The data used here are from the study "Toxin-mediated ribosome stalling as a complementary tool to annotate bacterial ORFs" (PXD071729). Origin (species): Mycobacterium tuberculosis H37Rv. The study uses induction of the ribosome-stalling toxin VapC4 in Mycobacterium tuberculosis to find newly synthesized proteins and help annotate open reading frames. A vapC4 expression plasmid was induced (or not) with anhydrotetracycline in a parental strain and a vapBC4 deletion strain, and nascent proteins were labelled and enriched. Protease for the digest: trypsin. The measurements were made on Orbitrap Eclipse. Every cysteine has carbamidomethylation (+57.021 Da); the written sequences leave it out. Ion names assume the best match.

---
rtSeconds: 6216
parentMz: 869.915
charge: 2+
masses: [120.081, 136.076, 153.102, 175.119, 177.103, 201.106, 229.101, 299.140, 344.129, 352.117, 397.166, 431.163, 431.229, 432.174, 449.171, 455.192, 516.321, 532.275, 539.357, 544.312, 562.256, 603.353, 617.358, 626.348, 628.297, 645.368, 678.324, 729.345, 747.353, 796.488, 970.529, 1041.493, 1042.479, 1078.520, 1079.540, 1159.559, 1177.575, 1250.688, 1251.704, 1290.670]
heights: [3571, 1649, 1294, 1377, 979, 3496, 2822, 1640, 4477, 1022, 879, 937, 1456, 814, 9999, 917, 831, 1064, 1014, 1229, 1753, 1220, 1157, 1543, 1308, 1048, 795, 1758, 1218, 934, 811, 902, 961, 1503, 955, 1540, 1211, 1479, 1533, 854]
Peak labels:
352.117 y3
449.171 y4
562.256 y5
432.174 b5
747.353 b8
1177.575 b12
1290.670 b13
431.163 y4-H2O
628.297 b7-H2O
729.345 b8-H2O
1159.559 b12-H2O
201.106 internal PM-CO
229.101 internal PM
344.129 internal PMD
431.229 internal PSFV
544.312 internal PSFVL
120.081 immonium F
Top hit: TGSGETITPSFVLPMDS
Probability: 0.90
Modified residues: none
Elemental formula: C75H119N17O28S
Calculated monoisotopic mass: 1737.8131 Da
Explained intensity: 60%
Bond coverage: 5 of 16
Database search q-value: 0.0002
Protein's organism: Mycobacterium tuberculosis
Observed mass: 1737.815 Da
Order taken from the database: T1-E5, T6-T8, P9-V12, M15-S17